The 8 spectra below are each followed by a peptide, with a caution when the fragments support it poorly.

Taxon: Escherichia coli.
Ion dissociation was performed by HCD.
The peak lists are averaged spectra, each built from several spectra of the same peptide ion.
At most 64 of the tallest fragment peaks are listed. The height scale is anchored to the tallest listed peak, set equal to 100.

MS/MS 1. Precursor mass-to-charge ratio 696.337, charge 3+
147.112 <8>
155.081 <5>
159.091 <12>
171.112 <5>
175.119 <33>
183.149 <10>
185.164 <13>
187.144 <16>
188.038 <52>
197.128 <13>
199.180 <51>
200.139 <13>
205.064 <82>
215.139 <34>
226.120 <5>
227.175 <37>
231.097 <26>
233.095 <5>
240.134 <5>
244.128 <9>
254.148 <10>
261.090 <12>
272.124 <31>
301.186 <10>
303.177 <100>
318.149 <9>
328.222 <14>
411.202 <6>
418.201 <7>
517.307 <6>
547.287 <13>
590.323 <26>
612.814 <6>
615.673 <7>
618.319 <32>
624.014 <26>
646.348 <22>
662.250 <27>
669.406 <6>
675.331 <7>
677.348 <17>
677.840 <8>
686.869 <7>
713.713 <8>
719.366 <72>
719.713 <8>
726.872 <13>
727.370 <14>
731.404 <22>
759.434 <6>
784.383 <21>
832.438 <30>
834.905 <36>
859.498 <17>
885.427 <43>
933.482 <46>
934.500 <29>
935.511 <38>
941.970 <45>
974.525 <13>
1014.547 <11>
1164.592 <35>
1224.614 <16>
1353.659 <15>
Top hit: GM[+15.9949]LTTDVESYDKLSLDQR
Confidence: 99%
Other contenders: none
Formula: C87H143N23O34S; Calculated mass: 2085.9889 Da; Intensity explained: 44%
Peak annotations:
147.112 <8> (?)
155.081 <5> (?)
159.091 <12> (?)
171.112 <5> (?)
175.119 <33> (y1)
183.149 <10> (?)
185.164 <13> (?)
187.144 <16> (internal LT-CO)
188.038 <52> (?)
197.128 <13> (internal LT-H2O)
199.180 <51> (?)
200.139 <13> (?)
205.064 <82> (b2)
215.139 <34> (internal LT)
226.120 <5> (?)
227.175 <37> (?)
231.097 <26> (?)
233.095 <5> (?)
240.134 <5> (?)
244.128 <9> (internal DK)
254.148 <10> (b3-CH4SO)
261.090 <12> (?)
272.124 <31> (?)
301.186 <10> (?)
303.177 <100> (y2)
318.149 <9> (b3)
328.222 <14> (?)
411.202 <6> (?)
418.201 <7> (y3)
517.307 <6> (?)
547.287 <13> (?)
590.323 <26> (?)
612.814 <6> (y10++)
615.673 <7> (?)
618.319 <32> (y5)
624.014 <26> (?)
646.348 <22> (?)
662.250 <27> (?)
669.406 <6> (?)
675.331 <7> (?)
677.348 <17> (?)
677.840 <8> (?)
686.869 <7> (?)
713.713 <8> (?)
719.366 <72> (?)
719.713 <8> (?)
726.872 <13> (y12++)
727.370 <14> (y12++ isotope)
731.404 <22> (y6)
759.434 <6> (?)
784.383 <21> (y13++)
832.438 <30> (?)
834.905 <36> (y14++)
859.498 <17> (y7)
885.427 <43> (y15++)
933.482 <46> (?)
934.500 <29> (?)
935.511 <38> (?)
941.970 <45> (y16++)
974.525 <13> (y8)
1014.547 <11> (?)
1164.592 <35> (?)
1224.614 <16> (y10)
1353.659 <15> (y11)

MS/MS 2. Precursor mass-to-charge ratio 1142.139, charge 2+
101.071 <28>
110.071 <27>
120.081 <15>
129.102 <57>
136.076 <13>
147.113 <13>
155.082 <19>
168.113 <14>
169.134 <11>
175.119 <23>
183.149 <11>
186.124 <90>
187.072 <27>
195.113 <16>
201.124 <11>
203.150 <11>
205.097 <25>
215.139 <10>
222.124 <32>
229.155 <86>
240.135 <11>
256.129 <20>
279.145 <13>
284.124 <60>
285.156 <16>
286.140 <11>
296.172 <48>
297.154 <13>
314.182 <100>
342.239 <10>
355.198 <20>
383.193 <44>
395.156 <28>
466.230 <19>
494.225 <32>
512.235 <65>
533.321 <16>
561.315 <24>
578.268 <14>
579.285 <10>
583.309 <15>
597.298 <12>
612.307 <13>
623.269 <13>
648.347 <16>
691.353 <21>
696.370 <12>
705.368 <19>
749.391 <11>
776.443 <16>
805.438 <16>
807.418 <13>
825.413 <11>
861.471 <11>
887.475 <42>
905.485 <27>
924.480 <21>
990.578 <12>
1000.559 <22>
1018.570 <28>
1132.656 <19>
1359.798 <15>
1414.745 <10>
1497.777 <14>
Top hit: GKQPGEVEVPVIGGHSGVTILPL
Confidence: 90%
Other contenders: none
Formula: C103H171N27O31; Calculated mass: 2282.2634 Da; Intensity explained: 46%
Peak annotations:
101.071 <28> (Imm-Q)
110.071 <27> (Imm-H)
120.081 <15> (?)
129.102 <57> (?)
136.076 <13> (?)
147.113 <13> (?)
155.082 <19> (?)
168.113 <14> (b2-H2O)
169.134 <11> (?)
175.119 <23> (?)
183.149 <11> (?)
186.124 <90> (b2)
187.072 <27> (?)
195.113 <16> (?)
201.124 <11> (?)
203.150 <11> (?)
205.097 <25> (?)
215.139 <10> (?)
222.124 <32> (?)
229.155 <86> (y2)
240.135 <11> (?)
256.129 <20> (?)
279.145 <13> (?)
284.124 <60> (internal PGE)
285.156 <16> (?)
286.140 <11> (internal GEV)
296.172 <48> (b3-H2O)
297.154 <13> (b3-NH3)
314.182 <100> (b3)
342.239 <10> (y3)
355.198 <20> (?)
383.193 <44> (internal PGEV)
395.156 <28> (?)
466.230 <19> (?)
494.225 <32> (?)
512.235 <65> (internal PGEVE)
533.321 <16> (?)
561.315 <24> (internal PVIGGH)
578.268 <14> (?)
579.285 <10> (b6-H2O)
583.309 <15> (?)
597.298 <12> (b6)
612.307 <13> (?)
623.269 <13> (?)
648.347 <16> (?)
691.353 <21> (?)
696.370 <12> (b7)
705.368 <19> (?)
749.391 <11> (?)
776.443 <16> (?)
805.438 <16> (?)
807.418 <13> (?)
825.413 <11> (b8)
861.471 <11> (?)
887.475 <42> (?)
905.485 <27> (?)
924.480 <21> (b9)
990.578 <12> (?)
1000.559 <22> (?)
1018.570 <28> (?)
1132.656 <19> (?)
1359.798 <15> (y14)
1414.745 <10> (?)
1497.777 <14> (?)

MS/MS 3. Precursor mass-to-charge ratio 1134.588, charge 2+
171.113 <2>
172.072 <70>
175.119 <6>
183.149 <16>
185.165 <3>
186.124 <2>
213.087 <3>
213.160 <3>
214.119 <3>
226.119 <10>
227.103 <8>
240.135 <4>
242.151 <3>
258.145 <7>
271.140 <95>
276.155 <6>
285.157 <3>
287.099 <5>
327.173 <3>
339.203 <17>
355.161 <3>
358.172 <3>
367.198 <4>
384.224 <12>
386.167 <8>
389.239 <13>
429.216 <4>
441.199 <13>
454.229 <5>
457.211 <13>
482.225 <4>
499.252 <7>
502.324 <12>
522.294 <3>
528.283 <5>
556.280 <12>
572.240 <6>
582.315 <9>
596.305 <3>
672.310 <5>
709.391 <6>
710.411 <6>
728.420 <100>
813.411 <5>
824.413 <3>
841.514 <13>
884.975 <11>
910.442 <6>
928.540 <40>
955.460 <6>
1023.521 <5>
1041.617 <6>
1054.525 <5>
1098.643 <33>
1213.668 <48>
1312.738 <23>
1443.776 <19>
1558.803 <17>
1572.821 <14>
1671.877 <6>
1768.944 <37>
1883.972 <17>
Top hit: GN[+0.9840]VIDPLDMVDGISLPELLEK
Confidence: 99%
Other contenders: none
Formula: C100H166N22O35S; Calculated mass: 2267.1607 Da; Intensity explained: 56%
Peak annotations:
171.113 <2> (internal GI)
172.072 <70> (?)
175.119 <6> (?)
183.149 <16> (?)
185.165 <3> (internal VI-CO)
186.124 <2> (?)
213.087 <3> (internal DP)
213.160 <3> (internal VI)
214.119 <3> (?)
226.119 <10> (?)
227.103 <8> (internal PE)
240.135 <4> (?)
242.151 <3> (?)
258.145 <7> (y2-H2O)
271.140 <95> (?)
276.155 <6> (y2)
285.157 <3> (?)
287.099 <5> (?)
327.173 <3> (?)
339.203 <17> (?)
355.161 <3> (?)
358.172 <3> (?)
367.198 <4> (b4-H2O)
384.224 <12> (?)
386.167 <8> (?)
389.239 <13> (y3)
429.216 <4> (?)
441.199 <13> (internal DPLD)
454.229 <5> (?)
457.211 <13> (internal PLDM)
482.225 <4> (b5-H2O)
499.252 <7> (?)
502.324 <12> (y4)
522.294 <3> (?)
528.283 <5> (?)
556.280 <12> (internal PLDMV)
572.240 <6> (?)
582.315 <9> (internal PELLE)
596.305 <3> (?)
672.310 <5> (?)
709.391 <6> (?)
710.411 <6> (y6-H2O)
728.420 <100> (y6)
813.411 <5> (?)
824.413 <3> (?)
841.514 <13> (?)
884.975 <11> (y16++)
910.442 <6> (?)
928.540 <40> (y8)
955.460 <6> (?)
1023.521 <5> (?)
1041.617 <6> (y9)
1054.525 <5> (?)
1098.643 <33> (y10)
1213.668 <48> (y11)
1312.738 <23> (y12)
1443.776 <19> (y13)
1558.803 <17> (y14)
1572.821 <14> (?)
1671.877 <6> (y15)
1768.944 <37> (y16)
1883.972 <17> (y17)

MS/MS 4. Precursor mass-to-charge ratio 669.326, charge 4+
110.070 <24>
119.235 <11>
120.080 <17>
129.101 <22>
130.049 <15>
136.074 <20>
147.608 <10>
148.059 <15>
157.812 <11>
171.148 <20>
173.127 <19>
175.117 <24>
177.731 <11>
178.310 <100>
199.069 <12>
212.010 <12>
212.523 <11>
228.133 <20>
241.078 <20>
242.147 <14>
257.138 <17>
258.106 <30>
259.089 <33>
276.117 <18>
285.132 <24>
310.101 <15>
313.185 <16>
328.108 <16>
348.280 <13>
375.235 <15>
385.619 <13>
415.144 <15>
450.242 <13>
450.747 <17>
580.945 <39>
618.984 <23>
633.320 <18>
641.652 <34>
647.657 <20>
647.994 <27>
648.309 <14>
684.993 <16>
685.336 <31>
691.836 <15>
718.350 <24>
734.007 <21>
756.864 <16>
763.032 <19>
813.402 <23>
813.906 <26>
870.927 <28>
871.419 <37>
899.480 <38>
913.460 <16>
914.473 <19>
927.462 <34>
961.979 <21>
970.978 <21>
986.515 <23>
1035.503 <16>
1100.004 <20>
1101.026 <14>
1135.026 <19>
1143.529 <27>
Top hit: HFAATGKPLFSSHMIDLSEESLQE
Confidence: 90%
Other contenders: none
Formula: C118H180N30O39S; Calculated mass: 2673.2745 Da; Intensity explained: 42%
Peak annotations:
110.070 <24> (Imm-H)
119.235 <11> (?)
120.080 <17> (Imm-F)
129.101 <22> (?)
130.049 <15> (y1-H2O)
136.074 <20> (?)
147.608 <10> (?)
148.059 <15> (y1)
157.812 <11> (?)
171.148 <20> (?)
173.127 <19> (?)
175.117 <24> (?)
177.731 <11> (?)
178.310 <100> (?)
199.069 <12> (?)
212.010 <12> (?)
212.523 <11> (?)
228.133 <20> (?)
241.078 <20> (?)
242.147 <14> (?)
257.138 <17> (a2)
258.106 <30> (y2-H2O)
259.089 <33> (y2-NH3)
276.117 <18> (y2)
285.132 <24> (b2)
310.101 <15> (?)
313.185 <16> (?)
328.108 <16> (?)
348.280 <13> (?)
375.235 <15> (?)
385.619 <13> (?)
415.144 <15> (?)
450.242 <13> (?)
450.747 <17> (?)
580.945 <39> (b16+++)
618.984 <23> (?)
633.320 <18> (?)
641.652 <34> (?)
647.657 <20> (b18+++)
647.994 <27> (b18+++ isotope)
648.309 <14> (?)
684.993 <16> (?)
685.336 <31> (?)
691.836 <15> (?)
718.350 <24> (?)
734.007 <21> (?)
756.864 <16> (b14++)
763.032 <19> (?)
813.402 <23> (b15++)
813.906 <26> (b15++ isotope)
870.927 <28> (b16++)
871.419 <37> (b16++ isotope)
899.480 <38> (?)
913.460 <16> (?)
914.473 <19> (?)
927.462 <34> (b17++)
961.979 <21> (b18-H2O++)
970.978 <21> (b18++)
986.515 <23> (?)
1035.503 <16> (b19++)
1100.004 <20> (b20++)
1101.026 <14> (?)
1135.026 <19> (b21-NH3++)
1143.529 <27> (b21++)

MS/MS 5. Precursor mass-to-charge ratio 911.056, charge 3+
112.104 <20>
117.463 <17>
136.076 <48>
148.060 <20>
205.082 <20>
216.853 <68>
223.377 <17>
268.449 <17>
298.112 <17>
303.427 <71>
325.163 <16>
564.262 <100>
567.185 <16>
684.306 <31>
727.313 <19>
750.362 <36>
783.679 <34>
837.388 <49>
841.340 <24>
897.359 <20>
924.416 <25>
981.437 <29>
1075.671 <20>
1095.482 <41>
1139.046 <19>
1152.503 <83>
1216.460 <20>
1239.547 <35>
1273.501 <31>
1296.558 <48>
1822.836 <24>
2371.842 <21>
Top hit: HSSGGGSRGGSSSGGGYGSGGGGSSSVKGSSGE
Confidence: 90%
Other contenders: none
Formula: C103H163N39O49; Calculated mass: 2730.1462 Da; Intensity explained: 51%
Peak annotations:
112.104 <20> (?)
117.463 <17> (?)
136.076 <48> (Imm-Y)
148.060 <20> (y1)
205.082 <20> (y2)
216.853 <68> (?)
223.377 <17> (?)
268.449 <17> (?)
298.112 <17> (?)
303.427 <71> (?)
325.163 <16> (?)
564.262 <100> (y6)
567.185 <16> (?)
684.306 <31> (?)
727.313 <19> (?)
750.362 <36> (y8)
783.679 <34> (?)
837.388 <49> (y9)
841.340 <24> (?)
897.359 <20> (?)
924.416 <25> (y10)
981.437 <29> (y11)
1075.671 <20> (?)
1095.482 <41> (y13)
1139.046 <19> (?)
1152.503 <83> (y14)
1216.460 <20> (?)
1239.547 <35> (y15)
1273.501 <31> (?)
1296.558 <48> (y16)
1822.836 <24> (?)
2371.842 <21> (?)

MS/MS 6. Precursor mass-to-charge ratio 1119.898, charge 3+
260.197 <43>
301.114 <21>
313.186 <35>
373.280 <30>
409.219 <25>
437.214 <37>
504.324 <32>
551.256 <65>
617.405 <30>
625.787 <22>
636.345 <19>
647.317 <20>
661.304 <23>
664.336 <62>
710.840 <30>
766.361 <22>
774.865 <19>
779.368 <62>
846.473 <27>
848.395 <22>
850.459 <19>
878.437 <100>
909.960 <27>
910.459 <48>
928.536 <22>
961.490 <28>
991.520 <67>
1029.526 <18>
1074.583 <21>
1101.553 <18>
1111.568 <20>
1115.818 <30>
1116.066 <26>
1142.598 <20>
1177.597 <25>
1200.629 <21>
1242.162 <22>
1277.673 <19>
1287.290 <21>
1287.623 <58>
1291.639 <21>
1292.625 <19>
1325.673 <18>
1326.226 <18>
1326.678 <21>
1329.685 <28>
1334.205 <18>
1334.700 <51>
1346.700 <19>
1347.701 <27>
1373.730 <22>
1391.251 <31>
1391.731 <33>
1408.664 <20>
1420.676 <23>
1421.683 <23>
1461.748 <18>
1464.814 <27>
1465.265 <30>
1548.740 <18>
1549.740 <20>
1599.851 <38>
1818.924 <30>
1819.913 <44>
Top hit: GNEQFIN[+0.9840]AAKIITHPNFN[+0.9840]GNTLDNDIMLIK
Confidence: 75%
Other contenders: GN[+0.9840]EQFINAAKIITHPNFN[+0.9840]GNTLDNDIMLIK [15%]; GNEQFIN[+0.9840]AAKIITHPNFNGN[+0.9840]TLDNDIMLIK [5%]; GNEQFIN[+0.9840]AAKIITHPN[+0.9840]FNGNTLDNDIMLIK [5%]
Peak annotations, taking the likeliest candidate:
260.197 <43> (y2)
301.114 <21> (b3)
313.186 <35> (?)
373.280 <30> (y3)
409.219 <25> (?)
437.214 <37> (?)
504.324 <32> (y4)
551.256 <65> (?)
617.405 <30> (y5)
625.787 <22> (?)
636.345 <19> (y11-H2O++)
647.317 <20> (?)
661.304 <23> (?)
664.336 <62> (?)
710.840 <30> (?)
766.361 <22> (?)
774.865 <19> (?)
779.368 <62> (?)
846.473 <27> (y7)
848.395 <22> (?)
850.459 <19> (?)
878.437 <100> (?)
909.960 <27> (?)
910.459 <48> (y16++)
928.536 <22> (?)
961.490 <28> (y8)
991.520 <67> (?)
1029.526 <18> (y18++)
1074.583 <21> (y9)
1101.553 <18> (?)
1111.568 <20> (?)
1115.818 <30> (?)
1116.066 <26> (?)
1142.598 <20> (?)
1177.597 <25> (?)
1200.629 <21> (?)
1242.162 <22> (y22++)
1277.673 <19> (y23++)
1287.290 <21> (?)
1287.623 <58> (?)
1291.639 <21> (?)
1292.625 <19> (?)
1325.673 <18> (?)
1326.226 <18> (?)
1326.678 <21> (y24-NH3++)
1329.685 <28> (y12-NH3)
1334.205 <18> (?)
1334.700 <51> (?)
1346.700 <19> (y12)
1347.701 <27> (y12 isotope)
1373.730 <22> (?)
1391.251 <31> (?)
1391.731 <33> (y25++)
1408.664 <20> (?)
1420.676 <23> (?)
1421.683 <23> (?)
1461.748 <18> (y13)
1464.814 <27> (?)
1465.265 <30> (y26++)
1548.740 <18> (?)
1549.740 <20> (b28++)
1599.851 <38> (?)
1818.924 <30> (?)
1819.913 <44> (y16)

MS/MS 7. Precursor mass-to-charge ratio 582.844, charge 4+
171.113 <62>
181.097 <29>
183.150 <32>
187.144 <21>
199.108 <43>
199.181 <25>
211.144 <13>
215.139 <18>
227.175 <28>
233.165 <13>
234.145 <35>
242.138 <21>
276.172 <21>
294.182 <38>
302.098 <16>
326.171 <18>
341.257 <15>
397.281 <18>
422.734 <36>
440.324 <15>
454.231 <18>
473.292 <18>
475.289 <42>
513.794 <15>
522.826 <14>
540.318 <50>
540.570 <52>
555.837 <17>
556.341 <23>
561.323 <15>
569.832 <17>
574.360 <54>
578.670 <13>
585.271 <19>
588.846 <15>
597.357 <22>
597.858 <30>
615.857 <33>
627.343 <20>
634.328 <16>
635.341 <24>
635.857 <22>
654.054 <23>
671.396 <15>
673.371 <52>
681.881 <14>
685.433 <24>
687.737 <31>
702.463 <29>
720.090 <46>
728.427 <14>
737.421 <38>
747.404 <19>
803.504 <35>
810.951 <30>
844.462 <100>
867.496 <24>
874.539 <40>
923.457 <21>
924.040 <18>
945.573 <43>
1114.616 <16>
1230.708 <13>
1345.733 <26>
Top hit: GIPTLLLFKN[+0.9840]GEVAATKVGALSK
Confidence: 99%
Other contenders: none
Formula: C107H182N26O31; Calculated mass: 2327.3464 Da; Intensity explained: 64%
Peak annotations:
171.113 <62> (b2)
181.097 <29> (internal PT-H2O)
183.150 <32> (internal IP-CO)
187.144 <21> (internal TL-CO)
199.108 <43> (internal PT)
199.181 <25> (internal LL-CO)
211.144 <13> (internal IP)
215.139 <18> (internal TL)
227.175 <28> (internal LL)
233.165 <13> (?)
234.145 <35> (y2)
242.138 <21> (?)
276.172 <21> (internal FK)
294.182 <38> (?)
302.098 <16> (internal N[+0.9840]GE)
326.171 <18> (?)
341.257 <15> (?)
397.281 <18> (?)
422.734 <36> (?)
440.324 <15> (?)
454.231 <18> (?)
473.292 <18> (y10++)
475.289 <42> (y5)
513.794 <15> (?)
522.826 <14> (y11++)
540.318 <50> (y21++++)
540.570 <52> (y21++++ isotope)
555.837 <17> (?)
556.341 <23> (y6-H2O)
561.323 <15> (?)
569.832 <17> (b11-NH3++)
574.360 <54> (y6)
578.670 <13> (y17+++)
585.271 <19> (?)
588.846 <15> (?)
597.357 <22> (?)
597.858 <30> (?)
615.857 <33> (y13++)
627.343 <20> (?)
634.328 <16> (?)
635.341 <24> (?)
635.857 <22> (?)
654.054 <23> (y19+++)
671.396 <15> (?)
673.371 <52> (y14++)
681.881 <14> (?)
685.433 <24> (y7-NH3)
687.737 <31> (y20+++)
702.463 <29> (?)
720.090 <46> (y21+++)
728.427 <14> (?)
737.421 <38> (y15++)
747.404 <19> (?)
803.504 <35> (y8)
810.951 <30> (y16++)
844.462 <100> (?)
867.496 <24> (y17++)
874.539 <40> (y9)
923.457 <21> (?)
924.040 <18> (y18++)
945.573 <43> (y10)
1114.616 <16> (?)
1230.708 <13> (y13)
1345.733 <26> (y14)

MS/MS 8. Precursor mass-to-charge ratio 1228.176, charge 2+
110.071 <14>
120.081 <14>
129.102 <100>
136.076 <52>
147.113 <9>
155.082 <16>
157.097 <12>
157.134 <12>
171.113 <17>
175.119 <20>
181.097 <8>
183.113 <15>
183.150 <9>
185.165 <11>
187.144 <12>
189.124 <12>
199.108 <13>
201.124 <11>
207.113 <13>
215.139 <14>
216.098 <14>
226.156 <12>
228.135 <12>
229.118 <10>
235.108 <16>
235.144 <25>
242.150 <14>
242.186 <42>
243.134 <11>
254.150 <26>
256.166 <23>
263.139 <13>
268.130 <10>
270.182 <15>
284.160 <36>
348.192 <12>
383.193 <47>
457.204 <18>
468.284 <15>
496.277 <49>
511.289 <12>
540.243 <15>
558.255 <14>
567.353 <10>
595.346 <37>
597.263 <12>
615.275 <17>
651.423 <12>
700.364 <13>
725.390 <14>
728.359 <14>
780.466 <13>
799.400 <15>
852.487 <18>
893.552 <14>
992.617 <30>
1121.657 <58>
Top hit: GVLKPGVELVEPTSGNTGIALAYVA
Confidence: 90%
Other contenders: none
Formula: C111H183N27O35; Calculated mass: 2454.3370 Da; Intensity explained: 55%
Peak annotations:
110.071 <14> (?)
120.081 <14> (?)
129.102 <100> (a2)
136.076 <52> (Imm-Y)
147.113 <9> (?)
155.082 <16> (?)
157.097 <12> (b2)
157.134 <12> (?)
171.113 <17> (y2-H2O)
175.119 <20> (?)
181.097 <8> (?)
183.113 <15> (?)
183.150 <9> (?)
185.165 <11> (?)
187.144 <12> (?)
189.124 <12> (y2)
199.108 <13> (?)
201.124 <11> (?)
207.113 <13> (?)
215.139 <14> (?)
216.098 <14> (?)
226.156 <12> (?)
228.135 <12> (?)
229.118 <10> (?)
235.108 <16> (?)
235.144 <25> (?)
242.150 <14> (internal GIA)
242.186 <42> (a3)
243.134 <11> (?)
254.150 <26> (internal PGV)
256.166 <23> (internal ALA)
263.139 <13> (?)
268.130 <10> (?)
270.182 <15> (b3)
284.160 <36> (?)
348.192 <12> (internal LAY)
383.193 <47> (internal PGVE)
457.204 <18> (internal PTSGN)
468.284 <15> (?)
496.277 <49> (internal PGVEL)
511.289 <12> (?)
540.243 <15> (?)
558.255 <14> (internal PTSGNT)
567.353 <10> (?)
595.346 <37> (internal PGVELV)
597.263 <12> (?)
615.275 <17> (?)
651.423 <12> (b7)
700.364 <13> (?)
725.390 <14> (?)
728.359 <14> (?)
780.466 <13> (b8)
799.400 <15> (?)
852.487 <18> (?)
893.552 <14> (b9)
992.617 <30> (b10)
1121.657 <58> (b11)